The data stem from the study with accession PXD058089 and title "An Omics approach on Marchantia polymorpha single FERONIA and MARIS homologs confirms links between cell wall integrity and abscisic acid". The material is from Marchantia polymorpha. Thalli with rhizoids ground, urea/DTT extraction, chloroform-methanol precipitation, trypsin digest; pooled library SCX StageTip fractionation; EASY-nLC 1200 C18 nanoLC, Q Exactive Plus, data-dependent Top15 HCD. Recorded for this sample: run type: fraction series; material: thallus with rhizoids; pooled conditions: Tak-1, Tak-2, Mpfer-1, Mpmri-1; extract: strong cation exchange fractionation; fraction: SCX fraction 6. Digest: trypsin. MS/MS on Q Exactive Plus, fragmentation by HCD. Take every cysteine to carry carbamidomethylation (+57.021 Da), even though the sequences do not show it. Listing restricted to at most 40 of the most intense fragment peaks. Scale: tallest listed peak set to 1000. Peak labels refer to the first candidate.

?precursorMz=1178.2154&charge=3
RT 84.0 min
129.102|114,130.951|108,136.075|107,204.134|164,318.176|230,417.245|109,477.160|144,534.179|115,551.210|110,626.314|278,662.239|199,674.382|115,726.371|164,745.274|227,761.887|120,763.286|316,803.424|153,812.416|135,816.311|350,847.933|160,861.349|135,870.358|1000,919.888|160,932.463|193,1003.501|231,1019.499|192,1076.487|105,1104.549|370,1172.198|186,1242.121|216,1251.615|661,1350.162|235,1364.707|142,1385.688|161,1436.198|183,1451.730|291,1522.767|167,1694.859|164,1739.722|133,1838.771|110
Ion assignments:
y2	204.134
y3	318.176
y4	417.245
y6	674.382
y7	803.424
y8	932.463
y9	1003.501
y10	1104.549
y11	1251.615
y11++	626.314
y12	1364.707
y13	1451.730
y13++	726.371
y14	1522.767
y14++	761.887
y15++	812.416
y16	1694.859
y16++	847.933
y24++	1242.121
y26++	1350.162
y27++	1385.688
y28++	1436.198
b4	477.160
b5	534.179
b6	662.239
b7	763.286
b17	1739.722
b17++	870.358
b18	1838.771
b18++	919.888
y1-H2O	129.102
b7-H2O	745.274
b8-H2O	816.311
b17-H2O++	861.349
prec-H2O+++	1172.198
imm. Y	136.075
Rank 1: (pyro)-QSYDGQTASEGGFDKNAVATASIFTAEEKEVNGK
ID confidence: very strong
Also possible: none
Modified residues: cyclisation to pyroglutamate on the N-terminus
Elemental formula: C151H230N40O58
Mass error: -1.0 ppm
Backbone bonds with an ion: 21 of 33
Order not fixed by the main ion series: Q1-D4, S9-E10, G11-A17, K29-E30, G33-K34